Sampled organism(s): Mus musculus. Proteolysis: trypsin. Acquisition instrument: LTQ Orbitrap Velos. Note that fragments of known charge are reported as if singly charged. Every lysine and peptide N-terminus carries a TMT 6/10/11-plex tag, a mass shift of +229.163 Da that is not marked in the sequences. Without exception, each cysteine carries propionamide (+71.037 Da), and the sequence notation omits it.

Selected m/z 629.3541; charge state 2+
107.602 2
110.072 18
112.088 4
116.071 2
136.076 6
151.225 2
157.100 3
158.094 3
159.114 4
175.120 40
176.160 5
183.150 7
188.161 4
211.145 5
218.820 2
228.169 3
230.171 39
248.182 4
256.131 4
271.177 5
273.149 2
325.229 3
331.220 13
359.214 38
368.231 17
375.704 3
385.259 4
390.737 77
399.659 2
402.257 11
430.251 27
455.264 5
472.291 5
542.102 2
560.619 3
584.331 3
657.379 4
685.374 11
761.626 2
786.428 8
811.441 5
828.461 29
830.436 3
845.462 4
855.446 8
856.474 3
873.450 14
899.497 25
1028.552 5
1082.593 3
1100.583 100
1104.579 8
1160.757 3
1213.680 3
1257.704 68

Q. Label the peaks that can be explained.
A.
175.120,y1+ +R
385.259,y3+ +PL
472.291,y4+ +S
828.461,y8+
899.497,y9+ +A
359.214,b1+ +E
430.251,b2+ +A
584.331,b4+ +PG
685.374,b5+ +T
786.428,b6+ +T
873.450,b7+ +S
158.094,y1-NH3+
271.177,y2-NH3+
368.231,y3-NH3+
455.264,y4-NH3+
811.441,y8-NH3+
855.446,b7-H2O+
331.220,a1+
402.257,a2+
657.379,a5+
845.462,a7+
1257.704,precursor+
256.131,internal-PGT
112.088,imm(R-NH3)
230.171,intact tag

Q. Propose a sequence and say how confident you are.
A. EAPGTTSPLR [0.99]

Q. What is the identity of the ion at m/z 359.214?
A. That peak, m/z 359.214, is b1+: the first residue (E), charge 1+.

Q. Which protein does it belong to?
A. RasGAP-activating-like protein 1 (Rasal1, Q9Z268), residues 188 to 197.

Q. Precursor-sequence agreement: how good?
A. The m/z should be 629.3537 in theory, so the error is +0.7 ppm.